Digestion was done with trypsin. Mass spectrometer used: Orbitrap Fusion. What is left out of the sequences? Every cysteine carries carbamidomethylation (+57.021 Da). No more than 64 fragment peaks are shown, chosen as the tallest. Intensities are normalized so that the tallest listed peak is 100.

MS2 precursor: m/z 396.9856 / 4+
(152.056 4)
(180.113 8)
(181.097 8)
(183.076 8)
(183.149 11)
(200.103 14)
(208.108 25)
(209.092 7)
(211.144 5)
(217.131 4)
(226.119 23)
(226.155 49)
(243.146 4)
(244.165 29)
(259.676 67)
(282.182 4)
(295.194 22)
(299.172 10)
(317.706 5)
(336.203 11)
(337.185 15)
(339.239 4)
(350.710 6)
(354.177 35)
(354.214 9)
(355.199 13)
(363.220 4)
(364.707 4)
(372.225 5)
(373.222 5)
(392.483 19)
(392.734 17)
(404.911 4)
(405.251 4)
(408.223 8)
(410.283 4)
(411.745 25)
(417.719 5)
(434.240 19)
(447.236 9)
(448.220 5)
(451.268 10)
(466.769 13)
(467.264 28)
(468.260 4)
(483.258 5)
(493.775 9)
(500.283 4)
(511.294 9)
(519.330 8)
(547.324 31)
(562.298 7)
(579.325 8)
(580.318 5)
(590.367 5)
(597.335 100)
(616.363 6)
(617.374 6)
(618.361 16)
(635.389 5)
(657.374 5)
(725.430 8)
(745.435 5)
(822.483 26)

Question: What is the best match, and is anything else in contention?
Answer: QPKPIAQPKPQQPK (confident, 99%)

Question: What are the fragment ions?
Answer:
- int PI-CO, 183.149
- int AQ, 200.103
- b2-H2O+, 208.108
- b2-NH3+, 209.092
- int PI, 211.144
- b4-H2O++, 217.131
- b2+, 226.119
- y2-H2O+, 226.155
- y2+, 244.165
- int PIA, 282.182
- y5++, 299.172
- b3-H2O+, 336.203
- b3-NH3+, 337.185
- int KPI, 339.239
- int PQQ, 354.177
- b3+, 354.214
- y3-NH3+, 355.199
- y6++, 363.220
- y3+, 372.225
- b7-H2O++, 373.222
- precursor-H2O++++, 392.483
- precursor-NH3++++, 392.734
- y7++, 411.745
- b4-NH3+, 434.240
- b4+, 451.268
- y8-NH3++, 467.264
- y4-NH3+, 483.258
- y4+, 500.283
- y9++, 511.294
- b5-NH3+, 547.324
- int PKPQQ, 579.325
- y5+, 597.335
- y11++, 616.363
- b6-H2O+, 617.374
- b6-NH3+, 618.361
- b6+, 635.389
- y6+, 725.430
- b7-H2O+, 745.435
- y7+, 822.483

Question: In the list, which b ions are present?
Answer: b2, b3, b4 and b6.

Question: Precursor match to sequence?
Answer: Calculation gives m/z 396.9860, hence an error of -0.9 ppm.